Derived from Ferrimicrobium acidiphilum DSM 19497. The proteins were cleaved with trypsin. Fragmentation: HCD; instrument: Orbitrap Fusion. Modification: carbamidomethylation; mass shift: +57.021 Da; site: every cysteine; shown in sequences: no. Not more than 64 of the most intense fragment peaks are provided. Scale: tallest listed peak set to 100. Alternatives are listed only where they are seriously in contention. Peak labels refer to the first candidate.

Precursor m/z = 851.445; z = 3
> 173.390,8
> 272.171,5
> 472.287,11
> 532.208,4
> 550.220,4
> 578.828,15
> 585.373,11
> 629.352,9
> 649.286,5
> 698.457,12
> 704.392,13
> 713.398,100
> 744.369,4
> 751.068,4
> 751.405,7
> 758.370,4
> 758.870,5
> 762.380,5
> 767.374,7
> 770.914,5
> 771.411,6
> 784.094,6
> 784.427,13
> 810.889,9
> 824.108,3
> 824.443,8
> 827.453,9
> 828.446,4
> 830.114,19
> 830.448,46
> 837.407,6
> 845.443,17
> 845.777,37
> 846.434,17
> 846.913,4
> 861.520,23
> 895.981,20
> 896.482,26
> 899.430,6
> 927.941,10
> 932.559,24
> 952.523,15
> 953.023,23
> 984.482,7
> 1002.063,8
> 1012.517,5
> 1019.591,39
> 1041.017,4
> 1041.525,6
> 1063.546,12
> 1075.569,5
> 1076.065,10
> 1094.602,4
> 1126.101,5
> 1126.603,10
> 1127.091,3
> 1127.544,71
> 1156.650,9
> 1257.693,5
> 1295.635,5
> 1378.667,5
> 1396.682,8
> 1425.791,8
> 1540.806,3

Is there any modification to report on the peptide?
Yes: oxidation on M5.

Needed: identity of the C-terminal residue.
Arginine (R).

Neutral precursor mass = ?
2551.313 Da. Working: subtract the proton mass 1.00728 from the m/z, then multiply by 3.

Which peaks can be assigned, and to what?
y2 272.17
y4 472.29
b5-H2O 532.21
b5 550.22
y10^2+ 578.83
y5 585.37
y11^2+ 629.35
b6 649.29
y6 698.46
y13-H2O^2+ 704.39
y13^2+ 713.40
y20^3+ 751.07
y20^3+ M+1 751.41
b14-H2O^2+ 758.37
b14-H2O^2+ M+1 758.87
b14^2+ 767.37
y14^2+ 770.91
y14^2+ M+1 771.41
y21^3+ 784.09
y21^3+ M+1 784.43
b15^2+ 810.89
y15^2+ 827.45
precursor-CH4SO^3+ 830.11
precursor-CH4SO^3+ M+1 830.45
b16-H2O^2+ 837.41
precursor-H2O^3+ 845.44
precursor-NH3^3+ 845.78
y7 861.52
y16^2+ 895.98
y16^2+ M+1 896.48
b8 899.43
b17^2+ 927.94
y8 932.56
y17^2+ 952.52
y17^2+ M+1 953.02
b18^2+ 984.48
y18^2+ 1002.06
b9 1012.52
y9 1019.59
b19^2+ 1041.02
b19^2+ M+1 1041.53
b10-CH4SO 1063.55
y19^2+ 1075.57
y19^2+ M+1 1076.07
y20^2+ 1126.10
y20^2+ M+1 1126.60
b10 1127.54
y10 1156.65
y11 1257.69
b12 1295.64
b13-H2O 1378.67
b13 1396.68
y13 1425.79
y14 1540.81

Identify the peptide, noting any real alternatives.
1) SDVTM(ox)VLHLDPATHSAYLLSLPR, high, 99%